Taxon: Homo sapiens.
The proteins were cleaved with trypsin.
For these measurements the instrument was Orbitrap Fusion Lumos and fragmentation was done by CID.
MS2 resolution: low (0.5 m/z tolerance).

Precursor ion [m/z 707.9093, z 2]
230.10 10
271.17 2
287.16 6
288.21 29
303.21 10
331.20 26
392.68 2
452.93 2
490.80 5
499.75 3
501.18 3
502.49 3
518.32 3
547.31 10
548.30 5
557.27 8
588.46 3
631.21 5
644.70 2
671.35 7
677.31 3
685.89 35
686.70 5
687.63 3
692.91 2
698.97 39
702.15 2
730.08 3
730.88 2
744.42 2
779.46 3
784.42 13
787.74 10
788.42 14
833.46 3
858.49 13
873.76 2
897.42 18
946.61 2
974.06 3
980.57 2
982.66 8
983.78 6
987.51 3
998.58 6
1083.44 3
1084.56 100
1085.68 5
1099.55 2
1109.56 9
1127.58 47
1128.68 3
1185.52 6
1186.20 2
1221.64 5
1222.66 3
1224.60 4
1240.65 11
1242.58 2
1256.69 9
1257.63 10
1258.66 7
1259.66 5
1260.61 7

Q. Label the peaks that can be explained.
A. y_2 +IR (288.21), y_4 +TE (518.32), y_6 +LI (744.42), y_7 +N (858.49), y_8 +E (987.51), y_9 +P (1084.56), b_1 +(+229.16)-T (331.20), b_3 +PE (557.27), b_4 +N (671.35), b_5 +L (784.42), b_6 +I (897.42), b_7 +T (998.58), b_8 +E (1127.58), b_9 +I (1240.65), y_2-NH3 (271.17), y_4-NH3 (501.18), b_7-H2O (980.57), b_8-H2O (1109.56), a_1 (303.21), precursor-H2O^2 (698.97), y_9 isotope (1085.68), b_8 isotope (1128.68)

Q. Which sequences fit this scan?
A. (+229.16)-TPENLITEIR - secure, 99%

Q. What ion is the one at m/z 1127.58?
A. The ion b_8 accounts for m/z 1127.58: the first 8 residues (TPENLITE), charge 1+.

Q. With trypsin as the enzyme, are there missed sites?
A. No.

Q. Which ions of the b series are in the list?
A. b1, b3, b4, b5, b6, b7, b8 and b9.